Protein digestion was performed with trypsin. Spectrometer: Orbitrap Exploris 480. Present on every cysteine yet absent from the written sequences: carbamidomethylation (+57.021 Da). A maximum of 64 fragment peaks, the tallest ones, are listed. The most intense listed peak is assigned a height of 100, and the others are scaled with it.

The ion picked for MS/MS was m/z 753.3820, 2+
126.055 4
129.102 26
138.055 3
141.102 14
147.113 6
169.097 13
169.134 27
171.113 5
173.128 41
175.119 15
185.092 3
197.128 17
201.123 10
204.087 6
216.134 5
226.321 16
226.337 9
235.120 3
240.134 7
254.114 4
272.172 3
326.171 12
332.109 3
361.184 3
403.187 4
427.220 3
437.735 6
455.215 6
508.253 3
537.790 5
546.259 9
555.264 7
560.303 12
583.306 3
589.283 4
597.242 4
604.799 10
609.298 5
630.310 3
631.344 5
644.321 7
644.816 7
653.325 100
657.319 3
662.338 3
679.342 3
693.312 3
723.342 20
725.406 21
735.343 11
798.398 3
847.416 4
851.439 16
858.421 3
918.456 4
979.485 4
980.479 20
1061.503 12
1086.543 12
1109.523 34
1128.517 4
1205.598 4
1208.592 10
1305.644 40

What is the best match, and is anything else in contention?
#1 TVPVEEKNTFGER	99%

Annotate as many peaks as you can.
169.134	int(VP-CO)
173.128	a2
175.119	y1
197.128	int(VP)
201.123	b2
326.171	int(PVE)
361.184	y3
455.215	int(PVEE)
508.253	y4
546.259	y9-H2O^2
555.264	y9^2
583.306	int(PVEEK)
604.799	y10^2
609.298	y5
644.321	y11-H2O^2
644.816	y11-NH3^2
653.325	y11^2
657.319	b12-H2O^2
723.342	y6
851.439	y7
980.479	y8
1109.523	y9
1208.592	y10
1305.644	y11

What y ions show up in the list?
y1, y3, y4, y5, y6, y7, y8, y9, y10 and y11.

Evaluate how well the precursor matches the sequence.
theoretical_mz=753.3834; error=-1.8 ppm.